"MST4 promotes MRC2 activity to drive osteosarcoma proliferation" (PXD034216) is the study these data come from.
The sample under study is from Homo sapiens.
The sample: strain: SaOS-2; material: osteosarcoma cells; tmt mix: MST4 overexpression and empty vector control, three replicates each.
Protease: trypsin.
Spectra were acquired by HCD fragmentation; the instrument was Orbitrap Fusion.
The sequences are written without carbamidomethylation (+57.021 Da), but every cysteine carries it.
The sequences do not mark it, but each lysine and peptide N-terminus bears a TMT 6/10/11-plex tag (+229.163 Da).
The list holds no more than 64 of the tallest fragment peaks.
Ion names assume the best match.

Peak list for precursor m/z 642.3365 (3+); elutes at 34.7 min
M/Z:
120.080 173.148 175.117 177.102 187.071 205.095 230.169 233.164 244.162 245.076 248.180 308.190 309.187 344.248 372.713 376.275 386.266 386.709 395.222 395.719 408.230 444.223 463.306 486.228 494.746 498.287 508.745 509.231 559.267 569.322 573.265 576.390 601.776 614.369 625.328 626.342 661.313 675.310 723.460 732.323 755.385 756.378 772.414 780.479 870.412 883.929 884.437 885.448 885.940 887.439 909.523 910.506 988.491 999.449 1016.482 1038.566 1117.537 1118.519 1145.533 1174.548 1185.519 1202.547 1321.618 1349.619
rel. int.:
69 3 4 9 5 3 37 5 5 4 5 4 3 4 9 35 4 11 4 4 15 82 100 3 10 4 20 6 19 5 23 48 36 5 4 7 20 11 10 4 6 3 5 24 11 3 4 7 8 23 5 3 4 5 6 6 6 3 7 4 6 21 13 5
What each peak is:
m/z 120.08: imm F
m/z 177.10: int. GF-CO
m/z 187.07: int. GE
m/z 205.10: int. GF
m/z 230.17: whole tag
m/z 245.08: int. ED
m/z 376.28: y1
m/z 386.27: b1
m/z 386.71: b5(2+)
m/z 444.22: b6(2+)
m/z 463.31: y2
m/z 498.29: b2-NH3
m/z 508.75: b7(2+)
m/z 569.32: b3-NH3
m/z 573.27: b8(2+)
m/z 576.39: y3
m/z 601.78: b9(2+)
m/z 626.34: b4-NH3
m/z 675.31: b10(2+)
m/z 723.46: y4
m/z 755.39: b5-NH3
m/z 772.41: b5
m/z 780.48: y5
m/z 870.41: b6-NH3
m/z 887.44: b6
m/z 909.52: y6
m/z 988.49: a7
m/z 999.45: b7-NH3
m/z 1016.48: b7
m/z 1038.57: y7
m/z 1117.54: a8
m/z 1145.53: b8
m/z 1174.55: a9
m/z 1185.52: b9-NH3
m/z 1202.55: b9
m/z 1321.62: a10
m/z 1349.62: b10
Rank 1: REAGEDEEGFLSK - 0.99
PTMs: only the fixed ones; Monoisotopic mass: 1923.9944 Da; Matched intensity: 80%; Precursor neutral mass: 1923.988 Da; Order taken from the database: E2-E5